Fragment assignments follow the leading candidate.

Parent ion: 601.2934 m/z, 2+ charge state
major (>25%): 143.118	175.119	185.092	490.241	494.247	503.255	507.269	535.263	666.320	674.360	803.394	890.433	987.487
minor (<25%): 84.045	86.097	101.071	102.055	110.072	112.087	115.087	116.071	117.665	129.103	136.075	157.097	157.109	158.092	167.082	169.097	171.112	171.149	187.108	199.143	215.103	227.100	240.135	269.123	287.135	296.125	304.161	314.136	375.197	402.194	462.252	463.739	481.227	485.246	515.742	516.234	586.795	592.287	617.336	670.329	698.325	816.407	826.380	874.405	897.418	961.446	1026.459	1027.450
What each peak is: 175.119 [y1] | 617.336 [y5] | 674.360 [y6] | 803.394 [y7] | 890.433 [y8] | 987.487 [y9] | 494.247 [y9^2] | 215.103 [b2] | 157.109 [y1-H2O] | 158.092 [y1-NH3] | 485.246 [y9-H2O^2] | 187.108 [a2] | 592.287 [prec-H2O^2] | 296.125 [internal PSE-H2O] | 314.136 [internal PSE] | 84.045 [imm. E-H2O] | 101.071 [imm. Q] | 102.055 [imm. E] | 112.087 [imm. R-NH3]
Sequence: VDPSEGNTQVR, 99%
Formula: C48H80N16O20
Precursor error: -1.0 ppm
Cleavages seen: 6 of 10
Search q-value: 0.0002
Source protein: Uncharacterized protein (MXAN_0266, Q1DFM6)
Measured neutral mass: 1200.572 Da

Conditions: The sample material stems from Myxococcus xanthus DK 1622. Sample details: strain: DK1622 derivative. The proteins had been digested by trypsin. MS/MS acquired on Q Exactive.